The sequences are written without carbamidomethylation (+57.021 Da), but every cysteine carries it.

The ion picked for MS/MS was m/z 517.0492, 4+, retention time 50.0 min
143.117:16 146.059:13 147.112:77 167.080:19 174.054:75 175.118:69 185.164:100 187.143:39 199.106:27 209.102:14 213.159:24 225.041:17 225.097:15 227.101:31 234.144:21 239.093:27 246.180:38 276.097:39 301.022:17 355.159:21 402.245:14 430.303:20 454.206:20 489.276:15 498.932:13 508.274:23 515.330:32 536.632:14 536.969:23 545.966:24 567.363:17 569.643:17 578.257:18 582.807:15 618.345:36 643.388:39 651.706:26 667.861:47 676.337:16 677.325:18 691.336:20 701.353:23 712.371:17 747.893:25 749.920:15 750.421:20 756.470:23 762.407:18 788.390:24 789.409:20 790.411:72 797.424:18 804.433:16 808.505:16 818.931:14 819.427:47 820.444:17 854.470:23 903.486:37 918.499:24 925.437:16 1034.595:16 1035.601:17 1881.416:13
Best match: LVYREELKPEQLHALVK
Confidence: 99%
Modifications: none | Formula: C95H157N25O26 | Mass error: -2.6 ppm | Intensity explained: 38% | Species: Nitrospira moscoviensis
Fragment matches: 147.112 is y1 | 185.164 is a2 | 213.159 is b2 | 246.180 is y2 | 355.159 is internal-PEQ | 430.303 is y4 | 545.966 is b13^3 | 567.363 is y5 | 569.643 is b14^3 | 578.257 is internal-YREE | 618.345 is y15^3 | 676.337 is internal-PEQLHA | 749.920 is b12^2 | 750.421 is b12^2 iso1 | 762.407 is a6 | 790.411 is b6 | 808.505 is y7 | 903.486 is b7 | 918.499 is y15-17^2 | 1034.595 is y9 | 1035.601 is y9 iso1

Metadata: Species sampled: Nitrospira moscoviensis. Sample conditions: run type: fraction series; strain: M-1; genome: NZ_CP011801.1; material: cells; medium: NOB mineral salts medium with nitrite; setting: membrane bioreactor, steady state; extract: soluble protein fraction, high pH reversed-phase fractionated; fraction: high pH fraction 6. Digestion enzyme: trypsin. The peptides were measured on Q Exactive.